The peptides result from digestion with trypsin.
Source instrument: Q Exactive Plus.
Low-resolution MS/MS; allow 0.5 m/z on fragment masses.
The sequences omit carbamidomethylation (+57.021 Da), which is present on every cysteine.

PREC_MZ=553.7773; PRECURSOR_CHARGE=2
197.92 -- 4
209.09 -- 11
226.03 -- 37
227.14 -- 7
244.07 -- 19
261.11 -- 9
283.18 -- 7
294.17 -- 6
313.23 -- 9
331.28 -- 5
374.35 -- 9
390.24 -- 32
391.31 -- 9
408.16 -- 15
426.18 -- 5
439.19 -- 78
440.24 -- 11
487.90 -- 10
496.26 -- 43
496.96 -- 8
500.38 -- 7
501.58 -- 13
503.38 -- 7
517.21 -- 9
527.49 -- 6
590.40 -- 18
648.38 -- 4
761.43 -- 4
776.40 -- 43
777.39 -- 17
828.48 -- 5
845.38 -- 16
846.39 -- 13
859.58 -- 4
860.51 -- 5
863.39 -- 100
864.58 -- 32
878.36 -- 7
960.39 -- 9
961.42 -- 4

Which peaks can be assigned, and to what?
226.03 = b2-H2O, 244.07 = b2, 261.11 = y2, 313.23 = b3-H2O, 331.28 = b3, 374.35 = y3, 496.26 = y8++, 503.38 = y4, 517.21 = b4, 590.40 = y5, 776.40 = y6, 777.39 = y6 isotope, 828.48 = b7-H2O, 845.38 = y7-H2O, 863.39 = y7, 864.58 = y7 isotope, 960.39 = b8, 961.42 = b8 isotope

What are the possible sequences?
DKSWSELNK
Probability correct: 99%
Not ruled out: nothing close

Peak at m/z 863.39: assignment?
Peak m/z 863.39 -> y7: the last 7 residues (SWSELNK), charge 1+.

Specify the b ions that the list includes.
b2, b3, b4 and b8.

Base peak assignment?
m/z 863.39 represents y7, namely the last 7 residues (SWSELNK), charge 1+.